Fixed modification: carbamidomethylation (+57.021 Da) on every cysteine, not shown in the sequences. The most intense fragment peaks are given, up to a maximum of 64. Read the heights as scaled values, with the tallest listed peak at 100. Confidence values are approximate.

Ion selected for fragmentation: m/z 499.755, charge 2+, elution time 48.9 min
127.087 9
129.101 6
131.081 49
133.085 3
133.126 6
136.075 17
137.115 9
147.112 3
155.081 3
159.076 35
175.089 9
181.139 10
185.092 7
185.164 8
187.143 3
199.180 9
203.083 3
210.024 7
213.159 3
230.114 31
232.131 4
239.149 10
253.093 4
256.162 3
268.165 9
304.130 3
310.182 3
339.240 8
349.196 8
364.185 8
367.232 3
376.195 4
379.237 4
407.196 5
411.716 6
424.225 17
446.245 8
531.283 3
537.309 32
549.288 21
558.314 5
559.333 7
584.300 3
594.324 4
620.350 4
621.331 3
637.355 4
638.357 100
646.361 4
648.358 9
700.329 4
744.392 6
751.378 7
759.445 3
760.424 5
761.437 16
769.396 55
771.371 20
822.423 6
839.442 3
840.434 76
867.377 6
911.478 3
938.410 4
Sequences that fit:
- SAAMTLNER(+6.02) (99%)
Modified residues: a heavy SILAC label on R9
Elemental formula: C33[13C]6H69N13O15S
Matched intensity: 60%
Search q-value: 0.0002
Protein match: Bcl-2-associated transcription factor 1 (BCLAF1, Q9NYF8)
Order not fixed by the main ion series: none
Explained peaks:
| m/z | ion |
|---|---|
| 131.081 | a2+ |
| 159.076 | b2+ |
| 175.089 | internal AM-CO |
| 181.139 | y1+ |
| 203.083 | internal AM |
| 230.114 | b3+ |
| 310.182 | y2+ |
| 376.195 | y6-H2O++ |
| 407.196 | y3-NH3+ |
| 411.716 | y7-H2O++ |
| 424.225 | y3+ |
| 537.309 | y4+ |
| 620.350 | y5-H2O+ |
| 621.331 | y5-NH3+ |
| 638.357 | y5+ |
| 769.396 | y6+ |
| 822.423 | y7-H2O+ |
| 840.434 | y7+ |
| 911.478 | y8+ |

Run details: organism=Homo sapiens. Digest: trypsin. Setup: Orbitrap Fusion, HCD.